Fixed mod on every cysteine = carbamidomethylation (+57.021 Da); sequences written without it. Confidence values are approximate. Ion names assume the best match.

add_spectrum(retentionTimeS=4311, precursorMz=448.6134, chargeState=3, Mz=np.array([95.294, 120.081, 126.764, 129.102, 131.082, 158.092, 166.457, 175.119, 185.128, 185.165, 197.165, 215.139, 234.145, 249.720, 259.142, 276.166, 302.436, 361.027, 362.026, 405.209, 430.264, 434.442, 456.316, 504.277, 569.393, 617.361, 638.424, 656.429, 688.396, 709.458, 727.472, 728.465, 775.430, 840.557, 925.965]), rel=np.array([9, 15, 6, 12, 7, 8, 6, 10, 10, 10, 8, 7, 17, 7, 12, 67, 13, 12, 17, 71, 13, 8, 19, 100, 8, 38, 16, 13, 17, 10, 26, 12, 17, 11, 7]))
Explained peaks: y1-NH3 (158.092), y1 (175.119), internal AL (185.128), internal IT (215.139), y2-NH3 (259.142), y2 (276.166), y3 (405.209), b4 (456.316), y4 (504.277), b5 (569.393), y5 (617.361), b6-H2O (638.424), b6 (656.429), y6 (688.396), b7-H2O (709.458), b7 (727.472), y7 (775.430), b8 (840.557)
Sequence: KITLLSALVETR (confident)
Mass error: -0.0 ppm
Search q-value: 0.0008
Order not shown by the fragments: K1-L4

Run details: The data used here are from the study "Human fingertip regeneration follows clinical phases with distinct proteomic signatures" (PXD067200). The sample was sourced from Homo sapiens. The sample: material: wound fluid; clinical group: fingertip amputation wound; treatment: silicone finger cap. enzyme=trypsin. Mass spectrometer: Q Exactive HF.